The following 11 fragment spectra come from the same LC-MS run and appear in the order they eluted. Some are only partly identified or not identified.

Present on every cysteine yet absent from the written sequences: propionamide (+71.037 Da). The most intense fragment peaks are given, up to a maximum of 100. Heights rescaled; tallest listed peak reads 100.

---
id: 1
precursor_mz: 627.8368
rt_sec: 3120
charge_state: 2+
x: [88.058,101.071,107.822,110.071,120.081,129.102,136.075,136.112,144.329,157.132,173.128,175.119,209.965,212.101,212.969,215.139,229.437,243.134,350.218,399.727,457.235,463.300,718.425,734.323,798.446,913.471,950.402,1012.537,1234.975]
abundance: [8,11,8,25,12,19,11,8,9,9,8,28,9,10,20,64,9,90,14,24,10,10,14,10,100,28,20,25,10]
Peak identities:
175.119 → y1+
798.446 → y7+
399.727 → y7++
913.471 → y8+
1012.537 → y9+
243.134 → b2+
215.139 → a2+
101.071 → immonium Q
Top candidate: LEVDPN[+0.9840]IQAVR
Confidence in the match: 55%
Also possible: LEVDPNIQ[+0.9840]AVR (20%)

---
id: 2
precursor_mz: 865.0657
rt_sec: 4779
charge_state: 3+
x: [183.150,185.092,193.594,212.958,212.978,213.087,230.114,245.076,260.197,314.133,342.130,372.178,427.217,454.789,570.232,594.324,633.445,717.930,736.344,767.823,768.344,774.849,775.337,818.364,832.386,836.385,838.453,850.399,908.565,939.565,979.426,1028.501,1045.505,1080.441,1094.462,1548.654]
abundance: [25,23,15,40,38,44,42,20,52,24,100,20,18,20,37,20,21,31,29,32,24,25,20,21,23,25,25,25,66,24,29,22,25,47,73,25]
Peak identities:
260.197 → y2+
736.344 → y6+
850.399 → y7+
979.426 → y8+
1094.462 → y9+
1548.654 → y13+
774.849 → y13++
1045.505 → b9+
832.386 → y7-H2O+
818.364 → b7-NH3+
1028.501 → b9-NH3+
570.232 → PDEID internal
Top candidate: LDEYLNSPLPDEIDENSME[+14.0157]DIK
Confidence in the match: 30%
Also possible: none

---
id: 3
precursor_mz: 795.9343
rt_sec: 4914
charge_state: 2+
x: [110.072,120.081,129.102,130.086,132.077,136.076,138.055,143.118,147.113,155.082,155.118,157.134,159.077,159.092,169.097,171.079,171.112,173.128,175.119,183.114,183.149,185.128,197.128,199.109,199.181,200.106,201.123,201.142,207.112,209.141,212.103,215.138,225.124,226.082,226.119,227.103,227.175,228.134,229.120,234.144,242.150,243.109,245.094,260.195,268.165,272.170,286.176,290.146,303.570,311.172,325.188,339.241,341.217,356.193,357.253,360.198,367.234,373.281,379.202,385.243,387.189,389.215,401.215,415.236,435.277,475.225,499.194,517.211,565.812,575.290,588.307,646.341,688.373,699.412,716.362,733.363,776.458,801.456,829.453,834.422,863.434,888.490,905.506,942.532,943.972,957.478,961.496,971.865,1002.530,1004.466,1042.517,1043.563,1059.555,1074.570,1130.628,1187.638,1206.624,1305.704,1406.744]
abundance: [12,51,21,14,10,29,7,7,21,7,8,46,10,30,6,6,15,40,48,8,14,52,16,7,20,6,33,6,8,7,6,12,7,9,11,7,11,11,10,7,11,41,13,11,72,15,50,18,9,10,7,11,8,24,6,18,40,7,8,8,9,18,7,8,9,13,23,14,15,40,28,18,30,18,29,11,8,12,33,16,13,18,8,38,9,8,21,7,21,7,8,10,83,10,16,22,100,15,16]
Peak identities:
175.119 → y1+
290.146 → y2+
389.215 → y3+
575.290 → y4+
688.373 → y5+
801.456 → y6+
888.490 → y7+
1002.530 → y8+
1059.555 → y9+
1206.624 → y10+
1305.704 → y11+
1406.744 → y12+
185.128 → b2+
286.176 → b3+
385.243 → b4+
1042.517 → y9-NH3+
268.165 → b3-H2O+
367.234 → b4-H2O+
157.134 → a2+
173.128 → TV-CO internal
183.114 → TV-H2O internal
197.128 → IT-H2O internal
199.181 → II-CO internal
201.123 → TV internal
215.138 → IT internal
227.175 → II internal
120.081 → immonium F
159.092 → immonium W
Top candidate: AITVFGNSIIWVDR
Confidence in the match: 99%
Also possible: none

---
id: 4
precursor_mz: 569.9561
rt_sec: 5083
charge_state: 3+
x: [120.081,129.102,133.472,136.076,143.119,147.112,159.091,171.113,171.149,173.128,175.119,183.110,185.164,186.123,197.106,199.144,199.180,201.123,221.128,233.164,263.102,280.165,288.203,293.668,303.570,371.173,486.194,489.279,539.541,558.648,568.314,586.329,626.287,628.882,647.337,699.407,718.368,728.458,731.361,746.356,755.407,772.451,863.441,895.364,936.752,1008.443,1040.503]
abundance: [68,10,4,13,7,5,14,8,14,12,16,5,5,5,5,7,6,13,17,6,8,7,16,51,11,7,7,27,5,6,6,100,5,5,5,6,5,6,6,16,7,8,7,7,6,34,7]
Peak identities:
175.119 → y1+
489.279 → y4+
586.329 → y5+
293.668 → y5++
699.407 → y6+
746.356 → b6+
1008.443 → b8+
568.314 → y5-H2O+
173.128 → SL-CO internal
183.110 → SL-H2O internal
201.123 → SL internal
263.102 → DF internal
371.173 → PWS internal
486.194 → PWSD internal
120.081 → immonium F
159.091 → immonium W
Top candidate: IPWSDFFDLPSLNR as its M+1 isotope
Confidence in the match: 90%
Also possible: none

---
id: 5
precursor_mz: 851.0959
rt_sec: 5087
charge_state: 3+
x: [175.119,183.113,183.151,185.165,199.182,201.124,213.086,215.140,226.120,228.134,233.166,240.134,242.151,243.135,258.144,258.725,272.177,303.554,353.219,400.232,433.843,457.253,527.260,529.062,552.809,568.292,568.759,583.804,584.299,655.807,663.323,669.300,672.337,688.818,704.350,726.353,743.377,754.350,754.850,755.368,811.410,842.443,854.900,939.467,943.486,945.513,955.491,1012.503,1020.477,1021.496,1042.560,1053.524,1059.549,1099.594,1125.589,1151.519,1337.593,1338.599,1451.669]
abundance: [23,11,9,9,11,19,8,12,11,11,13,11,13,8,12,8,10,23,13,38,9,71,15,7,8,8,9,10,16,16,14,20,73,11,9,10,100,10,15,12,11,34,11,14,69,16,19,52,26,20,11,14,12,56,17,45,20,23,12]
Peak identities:
175.119 → y1+
400.232 → y4+
457.253 → y5+
672.337 → y7+
743.377 → y8+
842.443 → y9+
943.486 → y10+
1042.560 → y11+
1099.594 → y12+
663.323 → b6+
1020.477 → b9+
1151.519 → b10+
1337.593 → b11+
669.300 → b11++
754.350 → b13++
939.467 → b17++
568.292 → y6-NH3+
726.353 → y8-NH3+
183.113 → VT-H2O internal
201.124 → VT internal
215.140 → IE-CO internal
226.120 → GPA internal
240.134 → GVT-H2O internal
243.135 → IE internal
258.144 → GVT internal
754.850 → b13++ isotope
1338.599 → b11+ isotope
Top candidate: SNPNHIIEDMWLGVTVASQGPAGR as its M+2 isotope
Confidence in the match: 98%
Also possible: none

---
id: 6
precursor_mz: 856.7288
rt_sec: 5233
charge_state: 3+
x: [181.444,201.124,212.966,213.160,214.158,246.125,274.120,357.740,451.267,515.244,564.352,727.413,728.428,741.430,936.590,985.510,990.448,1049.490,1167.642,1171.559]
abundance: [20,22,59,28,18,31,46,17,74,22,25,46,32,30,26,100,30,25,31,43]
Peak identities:
451.267 → y3+
564.352 → y4+
727.413 → y5+
985.510 → y7+
274.120 → b2+
990.448 → b8-H2O+
246.125 → a2+
Top candidate: SWWATNYVSDWWEEYIYLR as its M+1 isotope
Confidence in the match: 90%
Also possible: none

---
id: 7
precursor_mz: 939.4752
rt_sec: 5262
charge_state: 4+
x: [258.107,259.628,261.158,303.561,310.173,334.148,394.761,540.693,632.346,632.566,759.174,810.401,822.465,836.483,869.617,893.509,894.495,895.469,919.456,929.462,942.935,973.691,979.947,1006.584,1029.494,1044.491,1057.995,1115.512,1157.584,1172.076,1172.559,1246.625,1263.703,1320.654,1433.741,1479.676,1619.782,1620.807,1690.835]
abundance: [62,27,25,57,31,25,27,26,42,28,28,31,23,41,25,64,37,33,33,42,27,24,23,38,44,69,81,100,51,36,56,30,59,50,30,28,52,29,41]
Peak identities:
310.173 → y2+
929.462 → y7+
1044.491 → y8+
1157.584 → y9+
1320.654 → y10+
1433.741 → y11+
1619.782 → y13+
810.401 → y13++
1690.835 → y14+
919.456 → y15++
1029.494 → y17++
1057.995 → y18++
1115.512 → y19++
1172.076 → y20++
836.483 → b9+
893.509 → b10+
1006.584 → b11+
1263.703 → b13+
258.107 → QE internal
261.158 → FL internal
Top candidate: LVGVGPEALGLQEFLDGGYFAGELYLDESKQFYK as its M+2 isotope
Confidence in the match: 99%
Also possible: none

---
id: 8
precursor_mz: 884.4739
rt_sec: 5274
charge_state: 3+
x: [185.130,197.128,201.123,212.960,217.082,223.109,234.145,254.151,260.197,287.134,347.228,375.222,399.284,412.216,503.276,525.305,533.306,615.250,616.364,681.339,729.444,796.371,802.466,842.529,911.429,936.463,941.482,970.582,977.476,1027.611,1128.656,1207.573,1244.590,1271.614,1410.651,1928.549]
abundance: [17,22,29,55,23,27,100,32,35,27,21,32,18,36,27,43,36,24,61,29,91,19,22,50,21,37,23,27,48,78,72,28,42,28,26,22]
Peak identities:
260.197 → y2+
375.222 → y3+
503.276 → y4+
616.364 → y5+
729.444 → y6+
842.529 → y7+
970.582 → y8+
1027.611 → y9+
1128.656 → y10+
412.216 → b5+
525.305 → b6+
941.482 → b10-H2O+
1244.590 → b13-H2O+
217.082 → TD internal
287.134 → TGQ internal
Top candidate: GPTGVITTTMTDSFLTGQILLQDLK as its M+1 isotope
Confidence in the match: 90%
Also possible: none

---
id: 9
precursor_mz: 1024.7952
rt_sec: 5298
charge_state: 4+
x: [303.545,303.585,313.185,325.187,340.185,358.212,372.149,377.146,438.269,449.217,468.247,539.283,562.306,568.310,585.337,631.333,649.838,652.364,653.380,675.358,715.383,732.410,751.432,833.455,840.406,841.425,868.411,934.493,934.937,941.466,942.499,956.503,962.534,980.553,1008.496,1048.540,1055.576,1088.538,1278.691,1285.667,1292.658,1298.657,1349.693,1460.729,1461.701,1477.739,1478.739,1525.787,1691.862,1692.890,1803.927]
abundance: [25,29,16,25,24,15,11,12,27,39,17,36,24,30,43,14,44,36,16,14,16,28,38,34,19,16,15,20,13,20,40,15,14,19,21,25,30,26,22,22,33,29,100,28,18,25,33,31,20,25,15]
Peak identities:
449.217 → y4+
562.306 → y5+
732.410 → y7+
833.455 → y8+
934.493 → y9+
1048.540 → y10+
1292.658 → y12+
1349.693 → y13+
675.358 → y13++
1477.739 → y14+
1691.862 → y16+
1285.667 → y24++
325.187 → b3+
438.269 → b4+
585.337 → b5+
942.499 → b9+
1055.576 → b10+
1525.787 → b14+
715.383 → y7-NH3+
1460.729 → y14-NH3+
568.310 → b5-NH3+
313.185 → QAL internal
340.185 → PEI internal
358.212 → PLF internal
372.149 → QEN internal
539.283 → PEIQA internal
652.364 → PEIQAL internal
1478.739 → y14+ isotope
Top candidate: INPLFTGQALQENVPEIQALVQTLQGPFNTTGLLNMGK as its M+1 isotope
Confidence in the match: 85%
Also possible: none

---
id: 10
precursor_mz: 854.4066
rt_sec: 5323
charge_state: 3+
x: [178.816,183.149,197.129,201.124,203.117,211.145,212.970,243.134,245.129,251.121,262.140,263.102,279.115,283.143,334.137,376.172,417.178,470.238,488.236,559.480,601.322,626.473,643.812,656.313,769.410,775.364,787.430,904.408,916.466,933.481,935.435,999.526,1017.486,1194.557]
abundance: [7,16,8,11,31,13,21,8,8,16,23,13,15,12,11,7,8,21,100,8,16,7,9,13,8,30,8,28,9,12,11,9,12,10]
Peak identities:
262.140 → y2+
488.236 → y4+
601.322 → y5+
775.364 → y6+
904.408 → y7+
1017.486 → y8+
279.115 → b2+
376.172 → b3+
251.121 → a2+
183.149 → PI-CO internal
211.145 → PI internal
243.134 → LE internal
263.102 → FD internal
417.178 → LEC internal
769.410 → PIMQWL internal
Top candidate: FMPIMQWLYFDALECLPEDK as its M+1 isotope
Confidence in the match: 90%
Also possible: none

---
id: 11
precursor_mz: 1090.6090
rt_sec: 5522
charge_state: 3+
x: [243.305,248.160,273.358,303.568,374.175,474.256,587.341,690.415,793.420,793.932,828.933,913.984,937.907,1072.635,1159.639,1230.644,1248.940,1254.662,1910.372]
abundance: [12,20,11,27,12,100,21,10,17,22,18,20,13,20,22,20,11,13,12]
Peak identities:
248.160 → y2+
474.256 → y4+
587.341 → y5+
1159.639 → y11+
374.175 → b3+
1254.662 → b11+
Top candidate: LMEVWQGSPLILFAALGLVAGGMTLLLPETK as its M+1 isotope
Confidence in the match: 60%
Also possible: none

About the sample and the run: The sample material stems from Bos taurus. Sample conditions: strain: German Holstein; material: kidney cortex and medulla; medium: total mixed ration, 15% crude protein. enzyme=trypsin. What were the spectra measured on? Q Exactive HF.